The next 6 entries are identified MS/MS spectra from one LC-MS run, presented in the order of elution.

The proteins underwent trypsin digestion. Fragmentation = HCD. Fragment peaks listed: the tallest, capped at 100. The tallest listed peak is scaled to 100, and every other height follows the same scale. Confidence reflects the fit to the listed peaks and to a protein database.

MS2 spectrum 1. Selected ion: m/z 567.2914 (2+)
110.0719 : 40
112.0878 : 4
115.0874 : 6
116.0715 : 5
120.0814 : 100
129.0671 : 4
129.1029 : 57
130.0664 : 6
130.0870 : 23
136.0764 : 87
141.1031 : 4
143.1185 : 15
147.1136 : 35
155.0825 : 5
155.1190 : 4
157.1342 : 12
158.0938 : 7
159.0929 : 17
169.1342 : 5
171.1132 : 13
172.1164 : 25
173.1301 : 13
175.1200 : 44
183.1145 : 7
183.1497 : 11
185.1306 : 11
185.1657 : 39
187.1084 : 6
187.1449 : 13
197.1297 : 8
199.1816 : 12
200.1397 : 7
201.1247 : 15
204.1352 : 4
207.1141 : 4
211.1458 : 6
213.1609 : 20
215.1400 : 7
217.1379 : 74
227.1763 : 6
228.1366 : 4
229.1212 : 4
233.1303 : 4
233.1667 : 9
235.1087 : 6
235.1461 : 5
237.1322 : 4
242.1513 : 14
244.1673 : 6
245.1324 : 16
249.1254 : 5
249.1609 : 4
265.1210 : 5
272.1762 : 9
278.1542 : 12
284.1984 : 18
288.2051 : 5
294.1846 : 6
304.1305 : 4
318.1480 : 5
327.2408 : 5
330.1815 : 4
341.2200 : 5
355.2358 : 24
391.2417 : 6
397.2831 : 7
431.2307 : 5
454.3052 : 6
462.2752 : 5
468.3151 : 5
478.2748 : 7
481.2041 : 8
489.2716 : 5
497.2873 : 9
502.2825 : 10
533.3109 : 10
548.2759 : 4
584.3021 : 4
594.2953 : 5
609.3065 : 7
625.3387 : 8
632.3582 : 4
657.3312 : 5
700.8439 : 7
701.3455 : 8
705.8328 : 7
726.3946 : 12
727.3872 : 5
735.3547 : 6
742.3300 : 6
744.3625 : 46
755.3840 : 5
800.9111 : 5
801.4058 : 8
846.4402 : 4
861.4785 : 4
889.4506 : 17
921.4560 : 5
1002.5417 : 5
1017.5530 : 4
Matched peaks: 147.1136 (y1 +K), 278.1542 (y2 +M), 391.2417 (y3 +I), 478.2748 (y4 +S), 625.3387 (y5 +F), 726.3946 (y6 +T), 889.4506 (y7 +Y), 1002.5417 (y8 +L), 245.1324 (b2 +ML), 129.1029 (y1-18), 130.0870 (y1-17), 217.1379 (a2), 120.0814 (imm. F), 136.0764 (imm. Y)
Top hit: MLYTFSIMK (prob. 99%)
Mass error: +1.9 ppm
Intensity explained: 37%

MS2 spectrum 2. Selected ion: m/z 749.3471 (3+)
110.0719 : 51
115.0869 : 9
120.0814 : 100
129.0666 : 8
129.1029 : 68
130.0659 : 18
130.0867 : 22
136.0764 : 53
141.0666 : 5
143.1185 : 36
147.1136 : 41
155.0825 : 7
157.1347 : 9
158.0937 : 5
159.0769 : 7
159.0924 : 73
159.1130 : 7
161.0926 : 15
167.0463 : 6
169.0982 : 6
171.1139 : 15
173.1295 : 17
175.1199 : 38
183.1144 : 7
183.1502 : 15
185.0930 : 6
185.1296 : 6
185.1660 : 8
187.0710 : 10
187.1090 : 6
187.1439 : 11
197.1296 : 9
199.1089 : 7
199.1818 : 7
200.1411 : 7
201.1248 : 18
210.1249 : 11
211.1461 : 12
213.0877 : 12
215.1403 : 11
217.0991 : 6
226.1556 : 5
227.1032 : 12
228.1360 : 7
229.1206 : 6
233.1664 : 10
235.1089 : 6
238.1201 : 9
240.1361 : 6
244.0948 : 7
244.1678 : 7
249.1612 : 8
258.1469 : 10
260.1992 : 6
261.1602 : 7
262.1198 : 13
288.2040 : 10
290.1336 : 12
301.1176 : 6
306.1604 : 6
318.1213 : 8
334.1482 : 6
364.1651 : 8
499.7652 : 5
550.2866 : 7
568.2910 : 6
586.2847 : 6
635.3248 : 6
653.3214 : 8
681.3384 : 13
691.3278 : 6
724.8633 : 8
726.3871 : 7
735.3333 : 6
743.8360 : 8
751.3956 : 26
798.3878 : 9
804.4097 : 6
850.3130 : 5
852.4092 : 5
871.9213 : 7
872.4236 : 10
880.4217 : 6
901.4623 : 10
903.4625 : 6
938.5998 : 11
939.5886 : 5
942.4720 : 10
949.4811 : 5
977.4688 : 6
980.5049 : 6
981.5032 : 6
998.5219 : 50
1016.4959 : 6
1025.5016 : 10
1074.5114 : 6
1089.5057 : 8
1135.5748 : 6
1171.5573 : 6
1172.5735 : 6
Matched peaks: 147.1136 (y1 +K), 691.3278 (y6), 804.4097 (y7 +L), 901.4623 (y8 +P), 998.5219 (y9 +P), 499.7652 (y9(2+)), 1135.5748 (y10 +H), 568.2910 (y10(2+)), 681.3384 (y12(2+) +PE), 724.8633 (y13(2+) +S), 798.3878 (y14(2+) +F), 871.9213 (y15(2+) +F), 187.0710 (b2 +AD), 129.1029 (y1-18), 130.0867 (y1-17), 258.1469 (y2-17), 980.5049 (y9-18), 159.0769 (a2), 110.0719 (imm. H), 120.0814 (imm. F), 159.0924 (imm. W), 872.4236 (y15(2+) 13C), 981.5032 (y9-18 13C)
Top hit: ADMWFFSPEHPPLTEDAQK (prob. 99%)
Mass error: +2.0 ppm
Intensity explained: 41%

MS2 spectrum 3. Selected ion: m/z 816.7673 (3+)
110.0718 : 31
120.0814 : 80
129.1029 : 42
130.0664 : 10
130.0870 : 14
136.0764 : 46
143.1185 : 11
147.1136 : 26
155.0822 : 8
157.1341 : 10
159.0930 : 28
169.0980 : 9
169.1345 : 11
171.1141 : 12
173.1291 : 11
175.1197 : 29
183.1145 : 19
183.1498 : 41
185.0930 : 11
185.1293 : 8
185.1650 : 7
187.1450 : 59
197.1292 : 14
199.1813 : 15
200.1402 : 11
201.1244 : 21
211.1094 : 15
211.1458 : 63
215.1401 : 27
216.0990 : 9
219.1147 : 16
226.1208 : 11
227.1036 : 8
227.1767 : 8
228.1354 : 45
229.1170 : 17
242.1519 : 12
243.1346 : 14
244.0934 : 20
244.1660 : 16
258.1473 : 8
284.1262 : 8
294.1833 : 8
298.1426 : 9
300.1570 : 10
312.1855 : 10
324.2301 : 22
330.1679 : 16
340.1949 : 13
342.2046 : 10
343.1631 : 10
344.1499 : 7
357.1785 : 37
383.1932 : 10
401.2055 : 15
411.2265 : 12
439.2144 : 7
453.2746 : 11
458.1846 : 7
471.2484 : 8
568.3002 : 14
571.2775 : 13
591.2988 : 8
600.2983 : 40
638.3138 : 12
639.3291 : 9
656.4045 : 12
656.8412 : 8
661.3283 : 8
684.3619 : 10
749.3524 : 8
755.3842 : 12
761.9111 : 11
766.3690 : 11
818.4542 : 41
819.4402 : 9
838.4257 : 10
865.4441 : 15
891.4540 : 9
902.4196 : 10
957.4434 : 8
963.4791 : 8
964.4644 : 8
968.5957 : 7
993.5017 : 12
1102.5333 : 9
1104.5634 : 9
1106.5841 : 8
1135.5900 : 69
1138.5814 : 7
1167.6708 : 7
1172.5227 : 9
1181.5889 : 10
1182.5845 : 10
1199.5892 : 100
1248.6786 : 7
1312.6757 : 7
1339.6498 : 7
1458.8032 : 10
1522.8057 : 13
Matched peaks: 175.1197 (y1 +R), 755.3842 (y6), 902.4196 (y7 +M(+15.99)), 1102.5333 (y9 +SI), 1199.5892 (y10 +P), 600.2983 (y10(2+)), 1312.6757 (y11 +I), 656.8412 (y11(2+)), 1522.8057 (y13 +PL), 761.9111 (y13(2+)), 228.1354 (b2 +LN), 357.1785 (b3 +E), 571.2775 (b5 +VD), 684.3619 (b6 +I), 838.4257 (y7-64), 1135.5900 (y10-64), 1181.5889 (y10-18), 568.3002 (y10-64(2+)), 591.2988 (y10-18(2+)), 1248.6786 (y11-64), 211.1094 (b2-17), 200.1402 (a2), 324.2301 (int PLI), 342.2046 (int DII), 343.1631 (int NEV), 344.1499 (int EVD), 453.2746 (int IIEP), 471.2484 (int DIIE), 110.0718 (imm. H), 1182.5845 (y10-18 13C)
Top hit: LNEVDIIEPLIPSIM(+15.99)SNLEHR (prob. 99%)
Mass error: +2.9 ppm
Intensity explained: 35%

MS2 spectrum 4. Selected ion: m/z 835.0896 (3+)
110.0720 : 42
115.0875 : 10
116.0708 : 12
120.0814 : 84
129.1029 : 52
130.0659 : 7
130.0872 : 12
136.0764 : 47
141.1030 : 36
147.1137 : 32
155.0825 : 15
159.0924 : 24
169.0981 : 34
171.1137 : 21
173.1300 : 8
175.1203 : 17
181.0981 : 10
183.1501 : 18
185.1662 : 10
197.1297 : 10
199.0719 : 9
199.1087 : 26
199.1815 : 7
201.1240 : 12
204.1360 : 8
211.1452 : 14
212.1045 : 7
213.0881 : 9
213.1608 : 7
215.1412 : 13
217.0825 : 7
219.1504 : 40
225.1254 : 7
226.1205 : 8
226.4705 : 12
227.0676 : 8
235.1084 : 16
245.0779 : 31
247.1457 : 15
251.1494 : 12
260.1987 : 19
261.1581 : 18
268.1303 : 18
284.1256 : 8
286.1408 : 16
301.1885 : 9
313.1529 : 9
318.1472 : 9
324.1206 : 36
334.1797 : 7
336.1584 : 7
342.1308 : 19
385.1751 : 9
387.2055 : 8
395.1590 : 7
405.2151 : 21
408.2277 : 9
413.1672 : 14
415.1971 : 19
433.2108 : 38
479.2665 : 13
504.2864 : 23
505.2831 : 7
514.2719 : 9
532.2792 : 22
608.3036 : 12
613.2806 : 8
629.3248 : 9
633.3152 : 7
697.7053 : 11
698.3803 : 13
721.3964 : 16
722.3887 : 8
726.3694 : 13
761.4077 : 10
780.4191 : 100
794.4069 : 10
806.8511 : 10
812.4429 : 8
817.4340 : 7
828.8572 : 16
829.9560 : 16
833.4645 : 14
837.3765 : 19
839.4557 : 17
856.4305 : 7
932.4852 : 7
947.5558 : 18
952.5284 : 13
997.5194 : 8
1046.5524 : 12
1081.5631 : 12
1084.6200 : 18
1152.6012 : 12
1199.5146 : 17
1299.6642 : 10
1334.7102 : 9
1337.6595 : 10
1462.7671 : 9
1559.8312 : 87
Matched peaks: 147.1137 (y1 +K), 204.1360 (y2 +G), 261.1581 (y3 +G), 408.2277 (y4 +F), 479.2665 (y5 +A), 608.3036 (y6 +E), 721.3964 (y7 +I), 947.5558 (y9 +LL), 1084.6200 (y10 +H), 1334.7102 (y12 +SY), 1462.7671 (y14 +GA), 1559.8312 (y15 +P), 780.4191 (y15(2+)), 829.9560 (y16(2+) +V), 997.5194 (y19(2+) +TSF), 1081.5631 (y21(2+) +AP), 245.0779 (b2 +ED), 342.1308 (b3 +P), 413.1672 (b4 +A), 129.1029 (y1-18), 130.0872 (y1-17), 817.4340 (y8-17), 227.0676 (b2-18), 324.1206 (b3-18), 395.1590 (b4-18), 217.0825 (a2), 385.1751 (a4), 141.1030 (int PA-28), 155.0825 (int PG), 169.0981 (int PA), 171.1137 (int PT-28), 181.0981 (int PT-18), 197.1297 (int VP), 199.1087 (int PT), 213.0881 (int DP), 219.1504 (int FV-28), 226.1205 (int PGA), 235.1084 (int SF), 247.1457 (int FV), 251.1494 (int HL), 268.1303 (int PTS-18), 284.1256 (int DPA), 286.1408 (int PTS), 313.1529 (int PGAS), 318.1472 (int TSF-18), 334.1797 (int SFV), 336.1584 (int TSF), 433.2108 (int PTSF), 532.2792 (int PTSFV), 110.0720 (imm. H), 120.0814 (imm. F), 136.0764 (imm. Y)
Top hit: EDPAPTSFVPGASYHLLIEAFGGK (prob. 99%)
Mass error: +1.5 ppm
Intensity explained: 67%

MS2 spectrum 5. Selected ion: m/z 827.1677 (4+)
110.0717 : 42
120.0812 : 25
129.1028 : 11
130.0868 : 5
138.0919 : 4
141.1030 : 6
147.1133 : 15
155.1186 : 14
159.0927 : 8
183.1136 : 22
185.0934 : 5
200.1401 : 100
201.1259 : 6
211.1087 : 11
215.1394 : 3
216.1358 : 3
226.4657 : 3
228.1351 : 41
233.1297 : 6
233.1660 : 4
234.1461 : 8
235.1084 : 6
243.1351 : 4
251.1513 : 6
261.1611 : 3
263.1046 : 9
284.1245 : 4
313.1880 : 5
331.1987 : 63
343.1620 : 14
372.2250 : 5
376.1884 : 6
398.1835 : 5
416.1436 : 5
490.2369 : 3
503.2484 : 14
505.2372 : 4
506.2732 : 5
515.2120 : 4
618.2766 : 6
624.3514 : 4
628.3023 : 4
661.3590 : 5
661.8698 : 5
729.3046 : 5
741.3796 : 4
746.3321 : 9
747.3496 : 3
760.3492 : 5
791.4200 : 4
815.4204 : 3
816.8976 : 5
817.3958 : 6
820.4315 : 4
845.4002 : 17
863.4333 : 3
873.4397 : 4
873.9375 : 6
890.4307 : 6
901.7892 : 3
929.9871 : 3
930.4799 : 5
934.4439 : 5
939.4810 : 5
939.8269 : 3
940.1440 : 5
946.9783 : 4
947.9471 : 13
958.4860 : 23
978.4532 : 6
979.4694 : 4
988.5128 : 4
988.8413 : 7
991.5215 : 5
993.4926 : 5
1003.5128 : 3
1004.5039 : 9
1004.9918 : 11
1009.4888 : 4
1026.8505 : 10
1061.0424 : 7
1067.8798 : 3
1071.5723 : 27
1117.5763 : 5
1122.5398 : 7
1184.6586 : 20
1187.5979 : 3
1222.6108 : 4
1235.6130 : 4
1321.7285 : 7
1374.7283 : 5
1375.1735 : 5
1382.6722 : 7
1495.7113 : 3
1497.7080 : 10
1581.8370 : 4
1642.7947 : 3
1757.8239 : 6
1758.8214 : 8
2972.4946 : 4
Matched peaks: 147.1133 (y1 +K), 234.1461 (y2 +S), 331.1987 (y3 +P), 503.2484 (y5 +GD), 618.2766 (y6 +D), 746.3321 (y7 +Q), 845.4002 (y8 +V), 958.4860 (y9 +I), 1071.5723 (y10 +I), 1184.6586 (y11 +L), 1321.7285 (y12 +H), 661.3590 (y12(2+)), 1581.8370 (y14 +PY), 791.4200 (y14(2+)), 901.7892 (y22(3+)), 939.4810 (y23(3+) +L), 988.5128 (y24(3+) +F), 1026.8505 (y25(3+) +D), 228.1351 (b2 +NL), 343.1620 (b3 +D), 490.2369 (b4 +F), 129.1028 (y1-18), 130.0868 (y1-17), 216.1358 (y2-18), 313.1880 (y3-18), 729.3046 (y7-17), 211.1087 (b2-17), 1222.6108 (b19-17(2+)), 200.1401 (a2), 185.0934 (int PS), 215.1394 (int LE-28), 233.1660 (int FL-28), 235.1084 (int DF-28), 243.1351 (int LE), 251.1513 (int HL), 261.1611 (int FL), 263.1046 (int DF), 376.1884 (int LDF), 398.1835 (int PYH), 416.1436 (int QDGD), 624.3514 (int PYHLI), 110.0717 (imm. H), 120.0812 (imm. F), 159.0927 (imm. W), 988.8413 (y24(3+) 13C)
Top hit: NLDFLEMWRPFFQPYHLIIVQDGDPSK (prob. 99%)
Mass error: +1.1 ppm
Intensity explained: 66%

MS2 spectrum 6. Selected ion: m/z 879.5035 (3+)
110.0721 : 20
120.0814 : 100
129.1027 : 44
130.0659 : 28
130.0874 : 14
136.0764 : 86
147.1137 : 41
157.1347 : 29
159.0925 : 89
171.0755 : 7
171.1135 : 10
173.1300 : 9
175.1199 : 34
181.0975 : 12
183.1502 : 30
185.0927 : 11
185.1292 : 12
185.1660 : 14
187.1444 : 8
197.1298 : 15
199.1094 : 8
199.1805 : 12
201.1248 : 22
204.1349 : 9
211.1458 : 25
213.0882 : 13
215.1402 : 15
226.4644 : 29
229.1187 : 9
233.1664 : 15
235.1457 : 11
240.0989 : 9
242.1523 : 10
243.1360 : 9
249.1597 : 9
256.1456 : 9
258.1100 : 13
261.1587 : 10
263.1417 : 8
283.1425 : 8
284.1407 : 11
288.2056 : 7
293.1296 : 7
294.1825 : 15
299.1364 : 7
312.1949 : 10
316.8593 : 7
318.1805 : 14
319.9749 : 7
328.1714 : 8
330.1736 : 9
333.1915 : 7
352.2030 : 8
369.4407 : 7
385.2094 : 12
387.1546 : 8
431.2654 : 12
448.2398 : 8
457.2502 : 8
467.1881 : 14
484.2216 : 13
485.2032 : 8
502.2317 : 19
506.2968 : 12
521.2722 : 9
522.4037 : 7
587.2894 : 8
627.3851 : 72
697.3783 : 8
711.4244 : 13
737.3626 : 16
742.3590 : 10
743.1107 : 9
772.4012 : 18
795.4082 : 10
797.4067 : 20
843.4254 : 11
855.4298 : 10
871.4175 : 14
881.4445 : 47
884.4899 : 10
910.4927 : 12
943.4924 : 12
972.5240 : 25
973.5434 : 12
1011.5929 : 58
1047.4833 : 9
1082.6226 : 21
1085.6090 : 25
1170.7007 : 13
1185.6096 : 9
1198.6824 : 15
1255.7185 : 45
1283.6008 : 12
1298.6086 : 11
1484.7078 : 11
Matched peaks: 147.1137 (y1 +K), 204.1349 (y2 +G), 318.1805 (y3 +N), 431.2654 (y4 +I), 627.3851 (y6 +PV), 1011.5929 (y10), 506.2968 (y10(2+)), 1082.6226 (y11 +A), 711.4244 (b6), 972.5240 (b9 +GFG), 1085.6090 (b10 +L), 1198.6824 (b11 +I), 1255.7185 (b12 +G), 129.1027 (y1-18), 130.0874 (y1-17), 1170.7007 (a11), 385.2094 (int PSSI), 120.0814 (imm. F), 159.0925 (imm. W)
Top hit: RDLNVIGFGLIGWLAPSSIPVINGK (prob. 99%)
Mass error: +1.4 ppm
Intensity explained: 37%